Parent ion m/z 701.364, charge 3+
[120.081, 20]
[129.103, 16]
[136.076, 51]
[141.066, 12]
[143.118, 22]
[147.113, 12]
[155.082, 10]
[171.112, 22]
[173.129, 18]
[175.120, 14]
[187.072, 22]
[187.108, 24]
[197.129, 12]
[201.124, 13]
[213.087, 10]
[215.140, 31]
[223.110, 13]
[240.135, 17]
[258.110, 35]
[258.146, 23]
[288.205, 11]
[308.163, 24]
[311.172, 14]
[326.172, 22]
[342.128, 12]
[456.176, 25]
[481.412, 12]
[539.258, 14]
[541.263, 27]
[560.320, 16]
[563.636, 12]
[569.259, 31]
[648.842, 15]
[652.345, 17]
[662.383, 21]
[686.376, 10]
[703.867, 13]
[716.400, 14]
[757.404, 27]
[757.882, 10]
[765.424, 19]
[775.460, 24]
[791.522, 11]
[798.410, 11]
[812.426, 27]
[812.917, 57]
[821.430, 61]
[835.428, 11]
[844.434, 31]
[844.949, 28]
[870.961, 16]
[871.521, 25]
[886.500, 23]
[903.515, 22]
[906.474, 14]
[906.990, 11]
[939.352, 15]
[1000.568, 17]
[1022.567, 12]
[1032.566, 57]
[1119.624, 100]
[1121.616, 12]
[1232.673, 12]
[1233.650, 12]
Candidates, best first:
* ELTAPDENIPAK(cm)ILSYNR | 40%
Observed mass: 2101.070 Da
Fragment matches: [(175.120, "y1"), (539.258, "y4"), (652.345, "y5"), (765.424, "y6"), (1022.567, "y8"), (1119.624, "y9"), (560.320, "y9++"), (844.434, "y14++"), (835.428, "y14-H2O++"), (870.961, "y15-H2O++"), (326.172, "b3-H2O"), (215.140, "a2"), (342.128, "internal-PDE"), (456.176, "internal-PDEN"), (569.259, "internal-PDENI"), (136.076, "imm. Y")]

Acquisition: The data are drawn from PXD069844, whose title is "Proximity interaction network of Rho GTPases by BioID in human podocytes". In terms of species, the sample is from Homo sapiens. Sample details: material: immortalized podocytes, streptavidin pulldown; treatment: BioID bait Cdc42; genotype: wild type. Protease for the digest: trypsin. Note that the instrument was Orbitrap Fusion.